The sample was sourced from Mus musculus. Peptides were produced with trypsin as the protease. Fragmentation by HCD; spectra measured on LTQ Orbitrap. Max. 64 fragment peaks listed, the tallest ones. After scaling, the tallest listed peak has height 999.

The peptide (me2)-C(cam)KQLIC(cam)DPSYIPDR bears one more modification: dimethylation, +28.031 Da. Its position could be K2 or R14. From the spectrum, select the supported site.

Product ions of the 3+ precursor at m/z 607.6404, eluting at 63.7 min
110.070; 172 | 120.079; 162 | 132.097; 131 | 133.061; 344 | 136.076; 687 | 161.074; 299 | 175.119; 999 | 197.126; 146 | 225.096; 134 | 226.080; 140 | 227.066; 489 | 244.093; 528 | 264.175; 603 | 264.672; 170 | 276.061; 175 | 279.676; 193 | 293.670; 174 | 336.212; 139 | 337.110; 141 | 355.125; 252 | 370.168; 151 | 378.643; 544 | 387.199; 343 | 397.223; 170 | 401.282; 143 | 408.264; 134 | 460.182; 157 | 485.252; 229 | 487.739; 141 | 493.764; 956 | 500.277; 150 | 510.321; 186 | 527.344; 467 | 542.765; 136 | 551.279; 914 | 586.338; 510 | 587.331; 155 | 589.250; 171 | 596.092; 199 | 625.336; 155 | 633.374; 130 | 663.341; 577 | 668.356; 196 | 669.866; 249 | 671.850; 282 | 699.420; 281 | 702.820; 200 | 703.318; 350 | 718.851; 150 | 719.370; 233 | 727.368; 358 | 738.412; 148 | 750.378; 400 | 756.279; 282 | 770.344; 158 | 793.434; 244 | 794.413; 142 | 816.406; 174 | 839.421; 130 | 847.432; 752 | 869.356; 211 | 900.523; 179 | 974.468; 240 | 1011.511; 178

The evidence from y1 at 175.119, y5 at 663.341 and y7 at 847.432 fits K2 and not R14. It sits on K2: (me2)-C(cam)K(me2)QLIC(cam)DPSYIPDR.

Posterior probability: 0.90
Peak assignments:
  175.119 y1
  387.199 y3
  500.277 y4
  663.341 y5
  750.378 y6
  847.432 y7
  586.338 b4
  293.670 b4^2
  699.420 b5
  974.468 b7
  487.739 b7^2
  370.168 y3-NH3
  161.074 a1
  136.076 Imm-Y